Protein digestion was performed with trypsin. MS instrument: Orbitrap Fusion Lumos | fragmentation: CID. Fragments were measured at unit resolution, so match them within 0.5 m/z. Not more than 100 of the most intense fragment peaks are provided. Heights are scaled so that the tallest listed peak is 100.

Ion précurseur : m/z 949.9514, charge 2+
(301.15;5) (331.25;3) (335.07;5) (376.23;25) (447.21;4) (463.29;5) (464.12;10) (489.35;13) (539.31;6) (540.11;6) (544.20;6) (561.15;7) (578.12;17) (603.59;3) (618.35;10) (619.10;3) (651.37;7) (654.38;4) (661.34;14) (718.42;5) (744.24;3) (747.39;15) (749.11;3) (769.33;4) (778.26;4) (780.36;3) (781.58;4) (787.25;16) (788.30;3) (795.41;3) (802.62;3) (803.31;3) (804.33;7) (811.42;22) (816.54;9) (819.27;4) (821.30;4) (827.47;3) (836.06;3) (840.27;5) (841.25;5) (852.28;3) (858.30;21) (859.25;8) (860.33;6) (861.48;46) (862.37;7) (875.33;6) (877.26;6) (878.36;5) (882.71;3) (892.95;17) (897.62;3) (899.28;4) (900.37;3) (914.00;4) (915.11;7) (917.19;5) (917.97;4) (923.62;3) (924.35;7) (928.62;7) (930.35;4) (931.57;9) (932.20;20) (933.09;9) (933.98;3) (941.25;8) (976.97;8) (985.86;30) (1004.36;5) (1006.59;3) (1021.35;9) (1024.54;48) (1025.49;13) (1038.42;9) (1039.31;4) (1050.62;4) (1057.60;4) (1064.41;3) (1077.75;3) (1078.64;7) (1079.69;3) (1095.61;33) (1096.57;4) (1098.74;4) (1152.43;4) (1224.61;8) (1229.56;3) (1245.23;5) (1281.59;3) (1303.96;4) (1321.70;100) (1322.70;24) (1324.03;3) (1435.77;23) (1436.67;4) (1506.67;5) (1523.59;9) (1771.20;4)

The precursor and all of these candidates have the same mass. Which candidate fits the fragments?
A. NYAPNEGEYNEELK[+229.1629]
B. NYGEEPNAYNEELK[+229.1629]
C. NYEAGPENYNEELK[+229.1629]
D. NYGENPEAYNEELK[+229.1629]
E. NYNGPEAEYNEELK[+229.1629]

Select D (NYGENPEAYNEELK[+229.1629]).

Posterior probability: 0.99
Marked peaks: 1321.70 (y9); 1024.54 (y6); 861.48 (y5); 1095.61 (y7); 376.23 (y1); 1322.70 (y9 13C); 1435.77 (y10); 811.42 (y12(2+)); 858.30 (b8-NH3); 578.12 (b5); 892.95 (y13(2+)); 787.25 (b7-NH3); 747.39 (y4); 661.34 (y9(2+)); 1025.49 (y6 13C); 489.35 (y2); 464.12 (b4); 618.35 (y3); 1021.35 (b9-NH3); 1038.42 (b9); 1523.59 (b13); 941.25 (precursor-H2O(2+)); 859.25 (b8-NH3 13C); 1224.61 (y8); 862.37 (y5 13C); 561.15 (b5-NH3); 1078.64 (y7-NH3); 804.33 (b7); 875.33 (b8); 718.42 (y10(2+)); 1506.67 (b13-NH3); 335.07 (b3); 447.21 (b4-NH3); 1152.43 (b10); 1096.57 (y7 13C); 1039.31 (b9 13C); 1436.67 (y10 13C); 1079.69 (y7-NH3 13C); 788.30 (b7-NH3 13C); 1281.59 (b11); 1006.59 (y6-H2O)